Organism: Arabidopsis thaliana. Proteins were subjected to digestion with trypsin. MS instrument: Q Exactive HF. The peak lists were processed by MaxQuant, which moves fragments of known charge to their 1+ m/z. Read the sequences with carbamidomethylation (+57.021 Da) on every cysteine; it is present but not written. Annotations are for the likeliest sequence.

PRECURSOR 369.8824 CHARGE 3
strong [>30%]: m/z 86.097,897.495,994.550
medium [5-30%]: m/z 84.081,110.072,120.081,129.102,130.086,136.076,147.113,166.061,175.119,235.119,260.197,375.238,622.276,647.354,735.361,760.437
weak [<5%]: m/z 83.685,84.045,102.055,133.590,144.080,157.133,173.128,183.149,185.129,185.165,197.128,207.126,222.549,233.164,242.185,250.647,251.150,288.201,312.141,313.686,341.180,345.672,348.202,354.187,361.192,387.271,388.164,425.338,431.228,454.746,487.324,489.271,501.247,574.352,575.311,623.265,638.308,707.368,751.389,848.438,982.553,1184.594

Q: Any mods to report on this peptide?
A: No, there is none to report.

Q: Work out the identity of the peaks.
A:
84.08	imm K-NH3
86.10	imm L/I
110.07	imm H
129.10	y1-H2O
130.09	y1-NH3
147.11	y1
183.15	a2
207.13	int PH-CO
235.12	int PH
242.19	y2-H2O
251.15	int HI
260.20	y2
348.20	b3
388.16	int ICN
487.32	y4
501.25	int ICNI
622.28	int PHICN
647.35	y5
707.37	a6
735.36	b6
760.44	y6
848.44	b7
897.50	y7
994.55	y8

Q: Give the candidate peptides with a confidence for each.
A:
- IPHICNILK (0.99)

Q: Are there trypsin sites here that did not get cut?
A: It has none.

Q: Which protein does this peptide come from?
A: Protein SHORT ROOT IN SALT MEDIUM 1 (RSA1, F4IS91), residues 595 to 603; number of other genes with the same peptide: 4.